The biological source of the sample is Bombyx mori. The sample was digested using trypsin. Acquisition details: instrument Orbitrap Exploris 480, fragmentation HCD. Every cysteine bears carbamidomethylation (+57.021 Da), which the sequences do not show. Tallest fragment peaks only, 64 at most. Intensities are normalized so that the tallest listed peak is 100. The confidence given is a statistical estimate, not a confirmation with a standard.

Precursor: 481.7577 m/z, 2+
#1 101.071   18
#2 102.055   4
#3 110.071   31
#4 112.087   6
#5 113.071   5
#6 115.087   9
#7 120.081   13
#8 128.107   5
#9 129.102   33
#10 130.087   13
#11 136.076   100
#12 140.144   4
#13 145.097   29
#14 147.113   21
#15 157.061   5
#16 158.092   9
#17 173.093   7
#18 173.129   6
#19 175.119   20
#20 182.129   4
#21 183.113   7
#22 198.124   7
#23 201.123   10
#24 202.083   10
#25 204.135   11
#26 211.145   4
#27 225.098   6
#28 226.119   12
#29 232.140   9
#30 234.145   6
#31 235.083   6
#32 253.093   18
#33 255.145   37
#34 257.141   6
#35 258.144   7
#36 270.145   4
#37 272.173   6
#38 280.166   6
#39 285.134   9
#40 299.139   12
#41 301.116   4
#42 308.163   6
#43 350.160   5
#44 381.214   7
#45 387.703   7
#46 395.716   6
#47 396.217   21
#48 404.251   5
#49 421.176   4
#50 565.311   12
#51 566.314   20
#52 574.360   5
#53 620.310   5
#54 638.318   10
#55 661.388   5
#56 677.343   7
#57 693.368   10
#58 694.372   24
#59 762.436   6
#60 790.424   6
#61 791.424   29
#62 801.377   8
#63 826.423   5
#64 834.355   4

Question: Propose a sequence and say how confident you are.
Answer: TAPQYNLR
Est. probability: 0.99
Alternatives: none in contention

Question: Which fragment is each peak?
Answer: immonium Q 101.071 | immonium R-NH3 112.087 | immonium Y 136.076 | a2 145.097 | y1-NH3 158.092 | b2 173.093 | y1 175.119 | b3 270.145 | y6++ 395.716 | y4 565.311 | y5 693.368 | y6 790.424

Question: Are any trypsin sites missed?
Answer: No, none.

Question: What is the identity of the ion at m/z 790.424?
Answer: The signal at m/z 790.424 corresponds to y6, namely the last 6 residues (PQYNLR), charge 1+.